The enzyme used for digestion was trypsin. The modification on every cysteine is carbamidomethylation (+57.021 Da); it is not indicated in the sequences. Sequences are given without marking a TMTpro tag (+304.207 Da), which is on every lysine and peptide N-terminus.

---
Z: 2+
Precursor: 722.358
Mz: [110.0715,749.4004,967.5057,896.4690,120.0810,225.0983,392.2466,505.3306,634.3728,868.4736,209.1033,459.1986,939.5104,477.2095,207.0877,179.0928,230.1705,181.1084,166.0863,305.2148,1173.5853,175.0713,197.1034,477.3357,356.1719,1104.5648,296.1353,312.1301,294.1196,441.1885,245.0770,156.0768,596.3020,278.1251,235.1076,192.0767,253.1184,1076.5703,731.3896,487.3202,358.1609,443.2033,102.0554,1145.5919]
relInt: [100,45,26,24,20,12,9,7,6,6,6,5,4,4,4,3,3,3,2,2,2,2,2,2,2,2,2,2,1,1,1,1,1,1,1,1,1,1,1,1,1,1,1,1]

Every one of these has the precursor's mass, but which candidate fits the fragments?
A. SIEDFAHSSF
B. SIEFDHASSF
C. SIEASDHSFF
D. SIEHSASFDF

Selected: A, SIEDFAHSSF. Matched fragment ions of the b and y series: 11 for A, 8 for B, 4 for C and 4 for D.

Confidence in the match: confident
Fragment matches: 166.0863 = y1+; 253.1184 = y2+; 477.2095 = y4+; 392.2466 = b1+; 505.3306 = b2+; 634.3728 = b3+; 749.4004 = b4+; 896.4690 = b5+; 967.5057 = b6+; 1104.5648 = b7+; 596.3020 = b8++; 235.1076 = y2-H2O+; 459.1986 = y4-H2O+; 487.3202 = b2-H2O+; 731.3896 = b4-H2O+; 1173.5853 = b8-H2O+; 477.3357 = a2+; 868.4736 = a5+; 939.5104 = a6+; 1076.5703 = a7+; 175.0713 = internal-SS; 181.1084 = internal-AH-CO; 197.1034 = internal-HS-CO; 207.0877 = internal-HS-H2O; 209.1033 = internal-AH; 225.0983 = internal-HS; 245.0770 = internal-ED; 278.1251 = internal-AHS-H2O; 294.1196 = internal-HSS-H2O; 296.1353 = internal-AHS; 312.1301 = internal-HSS; 356.1719 = internal-FAH; 358.1609 = internal-IED; 443.2033 = internal-FAHS; 102.0554 = E immonium; 110.0715 = H immonium; 120.0810 = F immonium; 305.2148 = intact tag